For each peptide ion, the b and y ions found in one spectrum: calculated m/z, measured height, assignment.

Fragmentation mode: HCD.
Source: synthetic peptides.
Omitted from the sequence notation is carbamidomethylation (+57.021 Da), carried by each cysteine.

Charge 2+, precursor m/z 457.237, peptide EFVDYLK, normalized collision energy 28
147.113: 21 = y1+
260.197: 21 = y2+
277.118: 5 = b2+
319.181: 15 = y5++
392.716: 4 = y6++
423.260: 31 = y3+
538.287: 100 = y4+
637.356: 64 = y5+
784.424: 5 = y6+

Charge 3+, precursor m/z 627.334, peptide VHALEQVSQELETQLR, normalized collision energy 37
175.119: 50 = y1+
237.135: 49 = b2+
275.653: 4 = b5++
288.203: 22 = y2+
308.172: 67 = b3+
339.682: 14 = b6++
389.216: 6 = b7++
416.262: 17 = y3+
421.256: 33 = b4+
432.732: 5 = b8++
517.309: 76 = y4+
550.298: 58 = b5+
552.288: 5 = y9++
561.283: 4 = b10++
646.352: 100 = y5+
678.357: 98 = b6+
759.436: 89 = y6+
777.425: 29 = b7+
864.457: 10 = b8+
888.479: 67 = y7+
992.516: 4 = b9+
1016.537: 23 = y8+
1103.569: 29 = y9+
1121.559: 7 = b10+

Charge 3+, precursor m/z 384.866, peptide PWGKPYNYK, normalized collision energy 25
147.113: 13 = y1+
235.132: 4 = b4++
283.658: 4 = b5++
284.139: 18 = b2+
310.176: 7 = y2+
341.161: 7 = b3+
342.671: 29 = y5++
365.190: 2 = b6++
406.719: 7 = y6++
424.219: 15 = y3+
435.229: 20 = y7++
469.256: 7 = b4+
503.743: 4 = b8++
528.269: 100 = y8++
587.282: 15 = y4+
684.335: 96 = y5+
812.430: 4 = y6+
869.452: 15 = y7+

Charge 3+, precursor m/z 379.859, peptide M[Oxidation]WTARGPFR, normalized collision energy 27
175.119: 9 = y1+
238.634: 2 = y4++
316.685: 2 = y5++
322.187: 4 = y2+
352.204: 17 = y6++
402.727: 100 = y7++
419.240: 4 = y3+
476.262: 12 = y4+
495.767: 44 = y8++

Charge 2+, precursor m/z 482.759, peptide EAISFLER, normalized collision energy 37
175.119: 36 = y1+
201.087: 25 = b2+
304.162: 13 = y2+
417.246: 33 = y3+
564.314: 32 = y4+
651.346: 100 = y5+
764.430: 18 = y6+
835.467: 3 = y7+

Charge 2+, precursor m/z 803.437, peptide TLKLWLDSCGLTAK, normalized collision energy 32
147.113: 21 = y1+
215.139: 13 = b2+
218.150: 13 = y2+
319.198: 26 = y3+
343.234: 17 = b3+
456.318: 79 = b4+
489.303: 12 = y5+
642.397: 16 = b5+
649.334: 12 = y6+
696.371: 24 = y12++
736.366: 41 = y7+
851.393: 47 = y8+
964.477: 56 = y9+
1150.556: 100 = y10+
1174.593: 6 = b10+
1263.640: 47 = y11+
1391.735: 9 = y12+

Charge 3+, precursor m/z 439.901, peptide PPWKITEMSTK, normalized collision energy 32
147.113: 58 = y1+
195.113: 9 = b2+
233.620: 2 = y4++
248.160: 39 = y2+
255.147: 6 = b4++
311.689: 9 = b5++
335.193: 56 = y3+
348.665: 3 = y6++
362.213: 3 = b6++
381.192: 15 = b3+
426.734: 4 = b7++
466.233: 66 = y4+
469.255: 11 = y8++
492.255: 4 = b8++
509.287: 51 = b4+
535.771: 3 = b9++
562.294: 30 = y9++
595.276: 44 = y5+
610.821: 81 = y10++
622.371: 3 = b5+
696.323: 100 = y6+
723.419: 2 = b6+
809.407: 78 = y7+
852.461: 4 = b7+
937.502: 70 = y8+
983.502: 2 = b8+
1070.534: 2 = b9+
1123.582: 18 = y9+

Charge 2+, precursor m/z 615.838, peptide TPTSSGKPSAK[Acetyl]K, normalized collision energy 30
199.108: 34 = b2+
300.155: 9 = b3+
317.218: 16 = y2+
388.255: 6 = y3+
474.219: 8 = b5+
516.788: 34 = y10++
565.314: 100 = y11++
572.340: 62 = y5+
659.336: 24 = b7+
757.457: 20 = y7+
844.489: 34 = y8+
931.521: 38 = y9+
1032.568: 45 = y10+

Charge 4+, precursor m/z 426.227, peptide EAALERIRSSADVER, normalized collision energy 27
175.119: 12 = y1+
202.119: 3 = y3++
304.162: 33 = y2+
396.886: 4 = y10+++
403.230: 20 = y3+
433.893: 6 = b12+++
439.901: 30 = y11+++
477.595: 51 = y12+++
501.274: 100 = y13+++
516.775: 1 = y9++
518.257: 8 = y4+
524.953: 23 = y14+++
557.304: 2 = b10++
650.336: 1 = b12++

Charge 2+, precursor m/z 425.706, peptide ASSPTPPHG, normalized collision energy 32
159.076: 4 = b2+
204.106: 3 = y4++
213.098: 20 = y2+
303.156: 28 = y6++
310.151: 16 = y3+
346.672: 3 = y7++
407.204: 100 = y4+
508.251: 16 = y5+
605.304: 8 = y6+
692.336: 3 = y7+

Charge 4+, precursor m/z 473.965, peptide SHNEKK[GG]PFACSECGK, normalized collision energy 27
147.113: 3 = y1+
182.586: 2 = y3++
204.134: 9 = y2+
225.098: 30 = b2+
247.107: 1 = y4++
290.623: 6 = y5++
339.141: 4 = b3+
361.517: 3 = b8+++
364.165: 39 = y3+
370.639: 19 = y6++
385.196: 24 = b9+++
406.157: 2 = y7++
419.712: 9 = b6++
438.540: 12 = b10+++
467.551: 1 = b11+++
468.184: 5 = b4+
468.238: 1 = b7++
493.208: 30 = y4+
541.773: 26 = b8++
556.920: 2 = y13+++
577.291: 63 = b9++
580.240: 100 = y5+
596.279: 4 = b5+
602.607: 2 = y14+++
649.287: 7 = y10++
657.306: 11 = b10++
700.822: 6 = b11++
740.270: 36 = y6+
765.344: 2 = b12++
811.307: 8 = y7+
838.417: 2 = b6+